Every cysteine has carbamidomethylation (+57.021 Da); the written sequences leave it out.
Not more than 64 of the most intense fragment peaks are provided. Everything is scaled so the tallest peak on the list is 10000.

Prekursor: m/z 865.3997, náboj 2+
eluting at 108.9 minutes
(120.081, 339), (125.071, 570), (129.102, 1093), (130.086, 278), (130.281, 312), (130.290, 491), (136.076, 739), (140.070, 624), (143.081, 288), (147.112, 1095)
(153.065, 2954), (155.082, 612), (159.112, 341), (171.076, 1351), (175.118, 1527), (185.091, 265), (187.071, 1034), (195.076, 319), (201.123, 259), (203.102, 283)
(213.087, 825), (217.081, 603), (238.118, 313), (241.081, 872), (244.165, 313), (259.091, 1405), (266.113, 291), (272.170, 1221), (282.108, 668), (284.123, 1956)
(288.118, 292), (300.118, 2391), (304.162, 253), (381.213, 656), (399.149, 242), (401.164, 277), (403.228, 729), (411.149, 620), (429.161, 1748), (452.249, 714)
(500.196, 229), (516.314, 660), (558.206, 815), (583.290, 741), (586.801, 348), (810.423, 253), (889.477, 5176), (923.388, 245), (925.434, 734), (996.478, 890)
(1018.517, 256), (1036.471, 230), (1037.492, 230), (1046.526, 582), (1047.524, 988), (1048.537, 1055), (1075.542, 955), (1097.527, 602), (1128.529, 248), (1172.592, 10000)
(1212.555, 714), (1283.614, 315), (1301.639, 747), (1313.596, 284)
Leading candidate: (ac)-AGEEEPGEPFEIVER 0.80
Precursor neutral mass: 1728.785 Da
Annotated peaks:
imm F: 120.081
a2+: 143.081
b2-H2O+: 153.065
internal-PG: 155.082
b2+: 171.076
y1+: 175.118
internal-GE: 187.071
internal-EE-H2O: 241.081
internal-EE: 259.091
internal-EPG-H2O: 266.113
b3-H2O+: 282.108
internal-EPG: 284.123
b3+: 300.118
y2+: 304.162
a4+: 401.164
y3+: 403.228
b4-H2O+: 411.149
b4+: 429.161
y4+: 516.314
b5+: 558.206
y10++: 586.801
y7+: 889.477
y8+: 1018.517
y9+: 1075.542
y10+: 1172.592
y11-H2O+: 1283.614
y11+: 1301.639

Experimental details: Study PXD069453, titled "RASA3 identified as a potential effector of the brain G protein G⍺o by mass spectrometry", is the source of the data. The sample originates from Mus musculus. Conditions of this sample: material: whole brain lysate immunoprecipitate; treatment: anti-Gαo IP, GTPγS; dose: 100 µM nucleotide; extract: gel plug in-gel tryptic digest. Digestion was done with trypsin. Precursors were fragmented using HCD; instrument: Q Exactive Plus.